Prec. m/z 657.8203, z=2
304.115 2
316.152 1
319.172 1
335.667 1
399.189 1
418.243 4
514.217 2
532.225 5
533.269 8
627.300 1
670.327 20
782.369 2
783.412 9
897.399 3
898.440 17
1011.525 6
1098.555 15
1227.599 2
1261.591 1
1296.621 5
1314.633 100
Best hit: SESIDIHDVSGR - 99%
PTMs: none; Calculated monoisotopic mass: 1313.6212 Da; Matched intensity: 97%; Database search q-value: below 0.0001; Protein match: T9SS C-terminal target domain-containing protein (D1632_14900, A0A3M7L9F9); Species: Chryseobacterium nematophagum; Order not fixed by the main ion series: S10-R12
Interpreted peaks:
304.115 b3
316.152 internal SID
319.172 y3
335.667 y6++
399.189 b4-H2O
418.243 y4
514.217 b5-H2O
532.225 b5
533.269 y5
627.300 b6-H2O
670.327 y6
782.369 b7
783.412 y7
897.399 b8
898.440 y8
1011.525 y9
1098.555 y10
1227.599 y11
1314.633 p

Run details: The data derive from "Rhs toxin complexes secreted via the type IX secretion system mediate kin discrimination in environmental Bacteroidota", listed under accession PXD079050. Organism(s): Chryseobacterium nematophagum. Sample details: material: culture supernatant (secreted proteins); genotype: wild type; time: overnight culture; extract: TCA precipitation. Digestion protease: trypsin. Instrument: timsTOF HT.